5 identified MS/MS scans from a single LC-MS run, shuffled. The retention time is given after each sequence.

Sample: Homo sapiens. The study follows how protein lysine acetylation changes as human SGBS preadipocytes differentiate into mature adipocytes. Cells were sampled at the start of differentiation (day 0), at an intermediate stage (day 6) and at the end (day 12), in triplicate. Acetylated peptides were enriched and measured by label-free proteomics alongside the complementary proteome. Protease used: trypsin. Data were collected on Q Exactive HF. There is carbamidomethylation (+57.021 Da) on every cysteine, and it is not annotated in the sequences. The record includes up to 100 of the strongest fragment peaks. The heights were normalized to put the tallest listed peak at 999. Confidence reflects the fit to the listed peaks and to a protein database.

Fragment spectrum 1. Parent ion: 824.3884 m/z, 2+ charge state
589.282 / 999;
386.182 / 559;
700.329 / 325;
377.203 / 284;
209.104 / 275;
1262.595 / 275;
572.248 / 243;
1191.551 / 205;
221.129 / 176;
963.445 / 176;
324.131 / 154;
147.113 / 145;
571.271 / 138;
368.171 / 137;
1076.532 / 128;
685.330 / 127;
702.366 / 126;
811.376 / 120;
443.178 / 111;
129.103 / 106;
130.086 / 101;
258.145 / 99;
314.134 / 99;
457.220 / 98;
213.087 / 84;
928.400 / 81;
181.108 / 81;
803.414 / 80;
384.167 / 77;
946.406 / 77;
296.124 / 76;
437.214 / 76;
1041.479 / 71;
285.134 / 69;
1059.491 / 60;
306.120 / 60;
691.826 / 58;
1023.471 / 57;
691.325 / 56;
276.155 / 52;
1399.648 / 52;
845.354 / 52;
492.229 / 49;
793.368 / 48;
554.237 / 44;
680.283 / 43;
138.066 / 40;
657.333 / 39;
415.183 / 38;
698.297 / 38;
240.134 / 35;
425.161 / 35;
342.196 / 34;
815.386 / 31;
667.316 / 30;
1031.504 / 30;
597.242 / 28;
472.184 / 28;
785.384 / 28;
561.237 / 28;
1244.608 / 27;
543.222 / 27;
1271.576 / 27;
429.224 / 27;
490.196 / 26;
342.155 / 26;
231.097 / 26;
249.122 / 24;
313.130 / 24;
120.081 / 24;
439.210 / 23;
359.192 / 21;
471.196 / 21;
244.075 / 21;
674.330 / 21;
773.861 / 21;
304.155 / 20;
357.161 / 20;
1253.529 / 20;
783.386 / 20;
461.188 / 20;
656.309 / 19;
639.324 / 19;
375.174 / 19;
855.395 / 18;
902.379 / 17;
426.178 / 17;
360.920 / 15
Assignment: TFHADICTLPDTEK 0.99
Fragment assignments:
- imm F, 120.081
- y1-H2O, 129.103
- y1-NH3, 130.086
- y1, 147.113
- int HA-CO, 181.108
- int HA, 209.104
- int PD, 213.087
- a2, 221.129
- int TE, 231.097
- b2, 249.122
- y2-H2O, 258.145
- y2, 276.155
- int FH, 285.134
- int PDT-H2O, 296.124
- int PDT, 314.134
- int HAD, 324.131
- y3-H2O, 359.192
- b3-H2O, 368.171
- y3, 377.203
- b3, 386.182
- a4, 429.224
- int HADI, 437.214
- b4-H2O, 439.210
- int PDTE, 443.178
- b4, 457.220
- int FHAD, 471.196
- int DICT, 490.196
- y4, 492.229
- b5-H2O, 554.237
- y5-H2O, 571.271
- b5, 572.248
- y5, 589.282
- a6, 657.333
- b6-H2O, 667.316
- b6, 685.330
- y12-H2O^2+, 691.325
- y12-H2O^2+ isotope, 691.826
- y12^2+, 700.329
- y6, 702.366
- y13^2+, 773.861
- y7, 803.414
- parent-H2O^2+, 815.386
- b7, 845.354
- b8-H2O, 928.400
- b8, 946.406
- y8, 963.445
- a9, 1031.504
- b9-H2O, 1041.479
- b9, 1059.491
- y9, 1076.532
- y10, 1191.551
- y11, 1262.595
- b11, 1271.576
- y12, 1399.648
Retention time: 47.2 min

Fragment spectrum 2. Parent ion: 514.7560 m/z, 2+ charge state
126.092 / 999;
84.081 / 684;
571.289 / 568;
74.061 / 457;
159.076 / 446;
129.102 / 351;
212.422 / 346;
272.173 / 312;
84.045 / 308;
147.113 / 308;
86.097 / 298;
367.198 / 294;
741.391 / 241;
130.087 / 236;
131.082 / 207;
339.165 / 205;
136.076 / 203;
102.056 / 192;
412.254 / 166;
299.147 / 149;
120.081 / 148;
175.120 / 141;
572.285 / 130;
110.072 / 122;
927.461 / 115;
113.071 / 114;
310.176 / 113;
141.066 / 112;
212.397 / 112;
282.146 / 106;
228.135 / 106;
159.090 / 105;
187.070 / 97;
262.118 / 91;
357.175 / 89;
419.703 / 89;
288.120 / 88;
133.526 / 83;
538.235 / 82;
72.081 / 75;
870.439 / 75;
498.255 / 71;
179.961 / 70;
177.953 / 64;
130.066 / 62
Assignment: TGEK(+42.01)GFGYK 0.99
Fragment assignments:
- a1, 74.061
- imm E-H2O, 84.045
- imm K-NH3, 84.081
- imm E, 102.056
- imm F, 120.081
- imm K(ac)-NH3, 126.092
- y1-H2O, 129.102
- y1-NH3, 130.087
- a2, 131.082
- imm Y, 136.076
- b2-H2O, 141.066
- y1, 147.113
- b2, 159.076
- int GFG, 262.118
- b3, 288.120
- y2, 310.176
- int GEK(+42.01)-H2O, 339.165
- int GEK(+42.01), 357.175
- y3, 367.198
- y5, 571.289
- y6, 741.391
- y7, 870.439
- y8, 927.461
Retention time: 29.5 min

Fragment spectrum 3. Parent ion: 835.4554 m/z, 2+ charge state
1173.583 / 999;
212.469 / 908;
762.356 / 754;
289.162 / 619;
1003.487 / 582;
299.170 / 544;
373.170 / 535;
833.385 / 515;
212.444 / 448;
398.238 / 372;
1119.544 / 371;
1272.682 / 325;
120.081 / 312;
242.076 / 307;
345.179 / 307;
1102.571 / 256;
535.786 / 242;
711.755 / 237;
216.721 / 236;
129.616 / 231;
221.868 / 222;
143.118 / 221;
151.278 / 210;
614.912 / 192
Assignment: GLQVVAVK(+42.01)APGFGDNR 0.99
Fragment assignments:
- imm F, 120.081
- a2, 143.118
- y2, 289.162
- b3, 299.170
- b4, 398.238
- y7, 762.356
- y8, 833.385
- y9, 1003.487
- y10, 1102.571
- y11, 1173.583
- y12, 1272.682
Retention time: 68.6 min

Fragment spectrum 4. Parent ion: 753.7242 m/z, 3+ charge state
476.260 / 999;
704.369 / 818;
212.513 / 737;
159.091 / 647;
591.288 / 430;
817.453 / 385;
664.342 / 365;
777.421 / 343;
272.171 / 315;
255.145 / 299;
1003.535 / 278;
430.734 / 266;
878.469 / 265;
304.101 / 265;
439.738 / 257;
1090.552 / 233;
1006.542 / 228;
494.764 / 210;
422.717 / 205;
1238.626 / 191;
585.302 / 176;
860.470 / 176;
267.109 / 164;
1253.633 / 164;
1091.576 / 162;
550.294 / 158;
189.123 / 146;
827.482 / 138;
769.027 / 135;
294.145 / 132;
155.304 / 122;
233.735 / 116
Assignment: HELK(+42.01)NLTQYSWLLDGFPR 0.99
Fragment assignments:
- imm W, 159.091
- y2-NH3, 255.145
- b2, 267.109
- y2, 272.171
- b7-H2O^2+, 430.734
- b7^2+, 439.738
- y4, 476.260
- b8-H2O^2+, 494.764
- b4, 550.294
- b9^2+, 585.302
- y5, 591.288
- b5, 664.342
- y6, 704.369
- b6, 777.421
- y7, 817.453
- b7-H2O, 860.470
- b7, 878.469
- y8, 1003.535
- b8, 1006.542
- y9, 1090.552
- b10-H2O, 1238.626
- y10, 1253.633
Retention time: 98.8 min

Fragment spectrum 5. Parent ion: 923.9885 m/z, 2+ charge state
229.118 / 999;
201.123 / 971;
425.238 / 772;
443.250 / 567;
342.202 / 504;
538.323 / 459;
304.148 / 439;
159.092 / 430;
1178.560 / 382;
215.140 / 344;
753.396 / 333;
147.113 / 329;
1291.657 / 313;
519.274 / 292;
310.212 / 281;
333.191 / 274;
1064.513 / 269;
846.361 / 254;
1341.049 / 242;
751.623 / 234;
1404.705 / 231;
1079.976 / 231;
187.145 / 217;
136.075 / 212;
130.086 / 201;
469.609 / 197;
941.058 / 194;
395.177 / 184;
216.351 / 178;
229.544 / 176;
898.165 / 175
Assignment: DILTLLNSTNKDWWK 0.99
Fragment assignments:
- y1-NH3, 130.086
- y1, 147.113
- imm W, 159.092
- int LT-CO, 187.145
- a2, 201.123
- int LT, 215.140
- b2, 229.118
- y2, 333.191
- b3, 342.202
- b4-H2O, 425.238
- b4, 443.250
- y3, 519.274
- b5-H2O, 538.323
- y12^2+, 753.396
- y8, 1064.513
- y9, 1178.560
- y10, 1291.657
- y11, 1404.705
Retention time: 101.2 min